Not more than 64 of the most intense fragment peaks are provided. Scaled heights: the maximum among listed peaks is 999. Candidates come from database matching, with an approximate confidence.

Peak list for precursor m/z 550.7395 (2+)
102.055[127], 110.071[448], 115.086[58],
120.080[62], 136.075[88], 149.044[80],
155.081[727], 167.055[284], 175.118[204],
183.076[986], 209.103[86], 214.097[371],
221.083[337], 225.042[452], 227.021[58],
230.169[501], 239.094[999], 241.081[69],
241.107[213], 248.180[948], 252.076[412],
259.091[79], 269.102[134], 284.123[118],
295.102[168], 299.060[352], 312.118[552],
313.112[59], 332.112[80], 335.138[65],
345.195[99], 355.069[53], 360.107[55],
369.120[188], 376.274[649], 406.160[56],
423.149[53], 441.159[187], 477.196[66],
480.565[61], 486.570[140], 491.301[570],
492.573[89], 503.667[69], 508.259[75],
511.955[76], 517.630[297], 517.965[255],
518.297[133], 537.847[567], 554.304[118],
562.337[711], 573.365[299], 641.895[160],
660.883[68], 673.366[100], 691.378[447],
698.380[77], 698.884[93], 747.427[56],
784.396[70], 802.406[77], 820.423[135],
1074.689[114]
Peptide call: [Acetyl]-S[Phospho]AEEADK[TMT6plex] (confidence 99%)
Molecular formula: C39[13C]4H71N9[15N]O21P
Calculated monoisotopic mass: 1099.4637 Da
Precursor mass error: +0.6 ppm
Cleavages seen: 5 of 6
Observed mass: 1099.464 Da
Order taken from the database: S1-A2
Explained peaks: 102.055 immonium E, 183.076 b2-H3PO4, 230.169 tag ion, 312.118 b3-H3PO4, 376.274 y1, 441.159 b4-H3PO4, 491.301 y2, 562.337 y3, 673.366 y4-H2O, 691.378 y4, 802.406 y5-H2O, 820.423 y5

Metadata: The sample derives from Danio rerio. Sample details: material: liver; extract: IMAC phosphopeptide enrichment; tmt mix: wild type and elovl6 knockout livers. Peptides were generated by digestion with trypsin. Spectra from Q Exactive Plus, fragmentation method HCD.